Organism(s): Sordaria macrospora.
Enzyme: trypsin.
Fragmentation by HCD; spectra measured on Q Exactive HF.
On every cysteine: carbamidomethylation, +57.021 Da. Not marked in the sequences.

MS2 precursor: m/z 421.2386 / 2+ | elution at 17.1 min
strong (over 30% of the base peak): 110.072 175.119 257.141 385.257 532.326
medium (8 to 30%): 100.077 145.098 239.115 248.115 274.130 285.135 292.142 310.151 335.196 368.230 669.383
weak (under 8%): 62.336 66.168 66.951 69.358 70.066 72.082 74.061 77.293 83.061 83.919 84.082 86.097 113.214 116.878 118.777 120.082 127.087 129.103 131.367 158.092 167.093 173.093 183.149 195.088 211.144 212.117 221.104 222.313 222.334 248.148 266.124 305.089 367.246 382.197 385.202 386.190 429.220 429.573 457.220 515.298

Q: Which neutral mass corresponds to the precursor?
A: 840.463 Da, found by subtracting 1.00728 from the m/z and multiplying the difference by 2.

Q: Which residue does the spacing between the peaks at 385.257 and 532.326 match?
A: gap=147.069; residue=phenylalanine (F); residue mass=147.068

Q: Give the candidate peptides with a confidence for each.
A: ATHFPLR, probability 90%

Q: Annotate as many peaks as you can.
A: 70.066 Imm-P, 74.061 Imm-T, 86.097 Imm-L/I, 110.072 Imm-H, 120.082 Imm-F, 145.098 a_2, 158.092 y_1-NH3, 173.093 b_2, 175.119 y_1, 183.149 internal PL-CO, 211.144 internal PL, 221.104 internal TH-H2O, 239.115 internal TH, 257.141 internal HF-CO, 285.135 internal HF, 292.142 b_3-H2O, 310.151 b_3, 335.196 y_5²⁺, 367.246 y_3-H2O, 368.230 y_3-NH3, 385.257 y_3, 457.220 b_4, 515.298 y_4-NH3, 532.326 y_4, 669.383 y_5

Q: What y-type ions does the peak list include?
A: y1, y3, y4 and y5.